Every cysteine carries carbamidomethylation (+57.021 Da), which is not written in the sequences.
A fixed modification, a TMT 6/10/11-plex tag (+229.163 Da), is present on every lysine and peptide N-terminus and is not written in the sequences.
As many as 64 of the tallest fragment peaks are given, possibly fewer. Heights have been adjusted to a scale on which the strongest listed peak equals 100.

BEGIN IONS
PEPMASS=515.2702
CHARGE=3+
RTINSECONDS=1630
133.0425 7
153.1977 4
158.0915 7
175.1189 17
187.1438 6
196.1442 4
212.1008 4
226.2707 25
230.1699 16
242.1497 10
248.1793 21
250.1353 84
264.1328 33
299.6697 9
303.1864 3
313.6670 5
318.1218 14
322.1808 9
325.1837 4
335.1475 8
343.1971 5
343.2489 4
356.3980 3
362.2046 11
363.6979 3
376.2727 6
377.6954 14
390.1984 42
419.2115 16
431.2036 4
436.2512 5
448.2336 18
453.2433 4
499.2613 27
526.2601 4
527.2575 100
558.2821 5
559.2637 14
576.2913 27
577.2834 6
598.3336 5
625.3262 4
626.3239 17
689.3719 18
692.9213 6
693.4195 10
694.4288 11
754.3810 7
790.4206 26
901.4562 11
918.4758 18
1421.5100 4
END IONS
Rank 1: CHVQTIQLCR
Est. probability: 99%
PTMs: only the fixed ones; Molecular formula: C61[13C]4H111N20[15N]O18S2; Backbone bonds with an ion: 9 of 9; Protein match: Pescadillo homolog (PES1, O00541); Species: Homo sapiens; Measured neutral mass: 1542.789 Da
Assigned peaks: 175.1189 y1, 335.1475 y2, 448.2336 y3, 576.2913 y4, 689.3719 y5, 790.4206 y6, 918.4758 y7, 390.1984 b1, 527.2575 b2, 264.1328 b2^2+, 626.3239 b3, 313.6670 b3^2+, 754.3810 b4, 377.6954 b4^2+, 158.0915 y1-NH3, 318.1218 y2-NH3, 431.2036 y3-NH3, 558.2821 y4-H2O, 559.2637 y4-NH3, 901.4562 y7-NH3, 419.2115 b5-H2O^2+, 362.2046 a1, 499.2613 a2, 598.3336 a3, 242.1497 internal-IQ, 325.1837 internal-QTI-H2O, 343.1971 internal-QTI, 133.0425 immonium C(cam), 230.1699 intact tag

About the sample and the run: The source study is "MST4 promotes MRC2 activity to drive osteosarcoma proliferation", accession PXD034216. Taxon: Homo sapiens. The study examines how the kinase MST4 drives osteosarcoma cell proliferation. SaOS-2 osteosarcoma cells overexpressing MST4 were compared with empty-vector control cells (three dish replicates each) by TMT-labelled quantitative proteomics, with follow-up PRM validation and siRNA knockdown of candidate proteins. Sample details: strain: SaOS-2; material: osteosarcoma cells; tmt mix: MST4 overexpression and empty vector control, three replicates each. enzyme=trypsin. How were the spectra acquired? On Orbitrap Fusion, using HCD.